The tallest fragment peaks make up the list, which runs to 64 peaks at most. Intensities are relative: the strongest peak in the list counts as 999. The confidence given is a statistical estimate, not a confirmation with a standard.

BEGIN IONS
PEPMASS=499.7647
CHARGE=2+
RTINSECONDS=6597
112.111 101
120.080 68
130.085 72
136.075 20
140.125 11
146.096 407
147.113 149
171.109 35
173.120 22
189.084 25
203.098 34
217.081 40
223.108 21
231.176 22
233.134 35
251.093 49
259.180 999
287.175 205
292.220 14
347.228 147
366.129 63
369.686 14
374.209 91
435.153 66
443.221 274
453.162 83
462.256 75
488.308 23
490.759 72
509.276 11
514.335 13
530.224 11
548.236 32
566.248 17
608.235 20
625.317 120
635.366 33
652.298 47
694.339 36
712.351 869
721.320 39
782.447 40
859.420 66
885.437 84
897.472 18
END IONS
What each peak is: a2 259.18 | y6 712.35 | b2 287.18 | y1 147.11 | y3 347.23 | y5 625.32 | a1 112.11 | b3 374.21 | SYDS internal 453.16 | y4 462.26 | y1-NH3 130.09 | prec-H2O++ 490.76 | imm(F) 120.08 | y7 859.42 | SYD internal 366.13 | b5 652.30 | b6-H2O 721.32 | y6-H2O 694.34 | imm(Y) 136.08
Suggested sequence: (+26)-LFSYDSLK
Match confidence: moderate
Other candidates: nothing close

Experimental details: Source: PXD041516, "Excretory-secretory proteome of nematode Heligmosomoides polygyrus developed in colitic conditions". Species: Heligmosomoides polygyrus bakeri. Conditions of this sample: material: excretory-secretory products; time: L4 stage (6 days post infection). Proteolytic enzyme: trypsin. Measured on LTQ Orbitrap Elite.